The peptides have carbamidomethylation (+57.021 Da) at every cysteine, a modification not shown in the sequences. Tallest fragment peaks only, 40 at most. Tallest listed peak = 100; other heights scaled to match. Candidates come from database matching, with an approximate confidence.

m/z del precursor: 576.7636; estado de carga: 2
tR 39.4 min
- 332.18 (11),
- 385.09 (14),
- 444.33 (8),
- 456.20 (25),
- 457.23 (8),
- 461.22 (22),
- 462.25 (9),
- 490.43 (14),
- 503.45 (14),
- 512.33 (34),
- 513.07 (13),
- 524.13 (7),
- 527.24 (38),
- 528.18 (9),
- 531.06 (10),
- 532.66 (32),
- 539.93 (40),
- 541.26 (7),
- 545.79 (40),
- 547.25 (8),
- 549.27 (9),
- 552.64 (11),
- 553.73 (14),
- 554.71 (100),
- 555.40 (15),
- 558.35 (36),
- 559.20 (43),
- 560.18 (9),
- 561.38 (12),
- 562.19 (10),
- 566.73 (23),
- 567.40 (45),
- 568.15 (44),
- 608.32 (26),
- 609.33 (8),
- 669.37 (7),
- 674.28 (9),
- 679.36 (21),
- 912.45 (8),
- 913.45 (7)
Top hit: ETGDAAFEQGK
P(correct): 99%
Could also be: none found
Modified residues: none
Formula: C48H73N13O20
Precursor error: +2.7 ppm
Explained intensity: 34%
Backbone bonds with an ion: 5 of 10
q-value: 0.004
Protein match: Uncharacterized protein (MXAN_4024, Q1D570)
Species: Myxococcus xanthus
Measured neutral mass: 1151.513 Da
Residues the ladder does not order: T2-A5, Q9-K11
Fragment matches:
- 332.18: y(3)
- 385.09: b(4)-H2O
- 456.20: b(5)-H2O
- 457.23: b(5)-H2O isotope
- 461.22: y(4)
- 462.25: y(4) isotope
- 512.33: y(10)^2
- 527.24: b(6)-H2O
- 528.18: b(6)-H2O isotope
- 567.40: precursor-H2O^2
- 608.32: y(5)
- 609.33: y(5) isotope
- 674.28: b(7)-H2O
- 679.36: y(6)

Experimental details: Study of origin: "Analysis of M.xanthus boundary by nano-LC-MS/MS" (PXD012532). The origin of the sample is Myxococcus xanthus DK 1622. Conditions of this sample: strain: DK1622; material: colony cells from interaction zone; medium: CTT agar (1.5%); pairing: wild type with wild type (non-boundary); genotype: wild type. Proteins were digested with trypsin. Run on LTQ Orbitrap Velos, fragmented with CID. MS2 resolution: low (0.5 m/z tolerance).